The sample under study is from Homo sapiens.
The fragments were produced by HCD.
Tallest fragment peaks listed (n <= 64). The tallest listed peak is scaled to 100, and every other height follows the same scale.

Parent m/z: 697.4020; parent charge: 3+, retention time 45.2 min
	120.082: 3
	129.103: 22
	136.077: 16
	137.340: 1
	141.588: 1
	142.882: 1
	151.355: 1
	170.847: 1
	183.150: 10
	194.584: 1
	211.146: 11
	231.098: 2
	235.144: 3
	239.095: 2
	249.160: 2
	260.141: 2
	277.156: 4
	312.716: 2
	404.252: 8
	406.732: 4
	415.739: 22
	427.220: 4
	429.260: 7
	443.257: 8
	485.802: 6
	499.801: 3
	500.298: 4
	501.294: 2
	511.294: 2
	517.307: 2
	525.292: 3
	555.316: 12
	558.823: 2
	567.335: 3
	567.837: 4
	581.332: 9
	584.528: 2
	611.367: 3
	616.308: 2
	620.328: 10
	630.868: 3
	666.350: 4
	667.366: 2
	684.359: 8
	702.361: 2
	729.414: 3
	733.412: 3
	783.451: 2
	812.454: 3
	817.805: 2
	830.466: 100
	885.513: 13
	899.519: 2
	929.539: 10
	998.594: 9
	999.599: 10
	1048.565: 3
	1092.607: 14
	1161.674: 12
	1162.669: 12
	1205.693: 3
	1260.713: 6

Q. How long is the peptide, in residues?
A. It contains 18 residues.

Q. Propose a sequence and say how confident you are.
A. {"KMKPLMGVIYVPLTDKEK": "99%"}

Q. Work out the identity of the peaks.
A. y1-H2O 129.103, Imm-Y 136.077, int. PL-CO 183.150, int. PL 211.146, int. IY-CO 249.160, b2 260.141, int. IY 277.156, y3 404.252, y7-H2O^2+ 406.732, y7^2+ 415.739, int. PLTD 427.220, b8^2+ 443.257, b9^2+ 499.801, int. PLTDK 555.316, b10^2+ 581.332, y5 620.328, b11^2+ 630.868, int. PLTDKE 684.359, b6 729.414, y6 733.412, y7-H2O 812.454, y7 830.466, b8 885.513, b16-NH3^2+ 899.519, y8 929.539, b9 998.594, b9 13C 999.599, y9 1092.607, b10 1161.674, b10 13C 1162.669, y10 1205.693, b11 1260.713